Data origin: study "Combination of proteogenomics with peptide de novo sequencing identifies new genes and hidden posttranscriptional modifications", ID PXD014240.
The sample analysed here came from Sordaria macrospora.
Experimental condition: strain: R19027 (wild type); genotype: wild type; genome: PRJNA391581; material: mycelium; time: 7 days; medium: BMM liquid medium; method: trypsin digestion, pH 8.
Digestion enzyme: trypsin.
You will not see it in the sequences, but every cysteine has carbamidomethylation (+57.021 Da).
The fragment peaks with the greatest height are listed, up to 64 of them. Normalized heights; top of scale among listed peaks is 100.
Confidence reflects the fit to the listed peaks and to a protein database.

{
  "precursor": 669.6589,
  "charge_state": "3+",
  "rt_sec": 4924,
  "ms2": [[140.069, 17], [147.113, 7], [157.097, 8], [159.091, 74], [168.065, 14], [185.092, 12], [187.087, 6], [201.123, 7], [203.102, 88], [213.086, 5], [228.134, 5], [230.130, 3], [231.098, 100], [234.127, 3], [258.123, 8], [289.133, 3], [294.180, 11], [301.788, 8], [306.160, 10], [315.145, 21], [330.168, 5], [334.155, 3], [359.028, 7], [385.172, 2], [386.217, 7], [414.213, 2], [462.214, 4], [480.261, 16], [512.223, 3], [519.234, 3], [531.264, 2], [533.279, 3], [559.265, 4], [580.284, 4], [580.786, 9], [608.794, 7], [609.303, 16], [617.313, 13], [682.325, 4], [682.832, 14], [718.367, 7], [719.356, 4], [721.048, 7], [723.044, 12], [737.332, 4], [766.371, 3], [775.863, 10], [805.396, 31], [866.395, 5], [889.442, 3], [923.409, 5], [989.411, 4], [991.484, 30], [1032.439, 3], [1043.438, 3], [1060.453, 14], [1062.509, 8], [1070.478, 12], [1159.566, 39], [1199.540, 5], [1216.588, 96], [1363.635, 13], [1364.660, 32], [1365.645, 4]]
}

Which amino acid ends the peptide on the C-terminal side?
K = lysine.

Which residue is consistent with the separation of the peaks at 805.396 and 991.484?
For a gap of 186.088, the match is tryptophan (W), with residue mass 186.079.

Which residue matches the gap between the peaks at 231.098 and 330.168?
The difference is 99.070, which corresponds to valine (V), residue mass 99.068.

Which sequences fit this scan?
TEVGAWFGPAWSTHWFK (0.99)

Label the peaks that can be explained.
147.113: y1
294.180: y2
480.261: y3
617.313: y4
718.367: y5
805.396: y6
991.484: y7
1062.509: y8
1159.566: y9
580.284: y9(2+)
1216.588: y10
608.794: y10(2+)
1363.635: y11
682.325: y11(2+)
231.098: b2
330.168: b3
1199.540: y10-NH3
766.371: y12-H2O(2+)
213.086: b2-H2O
203.102: a2
157.097: internal VG
228.134: internal VGA
230.130: internal AW-CO
258.123: internal AW
306.160: internal WF-CO
315.145: internal GAW
334.155: internal WF
414.213: internal VGAW
462.214: internal GAWF
512.223: internal WSTH
159.091: immonium W

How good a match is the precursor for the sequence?
Taking 669.6564 as the calculated m/z, the error equals +3.7 ppm.

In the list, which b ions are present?
b2 and b3.